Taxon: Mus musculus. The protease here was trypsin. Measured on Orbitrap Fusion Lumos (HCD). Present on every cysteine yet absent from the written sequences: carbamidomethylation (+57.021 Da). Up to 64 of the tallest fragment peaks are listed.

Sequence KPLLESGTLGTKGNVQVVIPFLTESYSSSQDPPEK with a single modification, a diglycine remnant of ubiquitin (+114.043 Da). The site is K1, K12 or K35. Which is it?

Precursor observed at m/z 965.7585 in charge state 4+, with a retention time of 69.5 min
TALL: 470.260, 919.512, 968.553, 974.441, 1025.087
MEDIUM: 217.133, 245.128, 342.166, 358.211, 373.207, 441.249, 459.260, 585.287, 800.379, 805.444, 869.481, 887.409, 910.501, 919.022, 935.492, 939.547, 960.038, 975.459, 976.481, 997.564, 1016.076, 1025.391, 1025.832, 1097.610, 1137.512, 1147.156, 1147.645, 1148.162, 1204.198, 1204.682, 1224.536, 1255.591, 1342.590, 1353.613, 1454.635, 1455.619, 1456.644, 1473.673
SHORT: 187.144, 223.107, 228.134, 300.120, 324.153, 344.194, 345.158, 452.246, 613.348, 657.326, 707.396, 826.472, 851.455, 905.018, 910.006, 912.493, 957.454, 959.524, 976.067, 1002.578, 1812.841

So it is K12: KPLLESGTLGTK[GG]GNVQVVIPFLTESYSSSQDPPEK. Evidence: b8 at 826.472, b9 at 939.547 and b11 at 1097.610. Fits K12. Does not fit K1. With the modification on K12 there is a fit to y4 at 470.260, y9 at 974.441 and b19^2 at 1025.087; with it on K35 there is not.

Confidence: near certain, 99%
Labelled peaks: 217.13 = internal PF-CO, 228.13 = internal VQ, 245.13 = internal PF, 324.15 = internal PPE, 344.19 = internal TK[GG], 358.21 = internal IPF, 373.21 = y3, 452.25 = y4-H2O, 459.26 = internal PFLT, 470.26 = y4, 585.29 = y5, 707.40 = b7-H2O, 800.38 = y7, 805.44 = b15^2, 826.47 = b8, 869.48 = b16^2, 887.41 = y8, 910.01 = b17-H2O^2, 910.50 = b17-NH3^2, 919.02 = b17^2, 939.55 = b9, 959.52 = b18-H2O^2, 960.04 = b18-NH3^2, 968.55 = b18^2, 974.44 = y9, 1016.08 = b19-H2O^2, 1025.09 = b19^2, 1097.61 = b11, 1137.51 = y10, 1147.16 = b21^2, 1224.54 = y11, 1454.64 = y13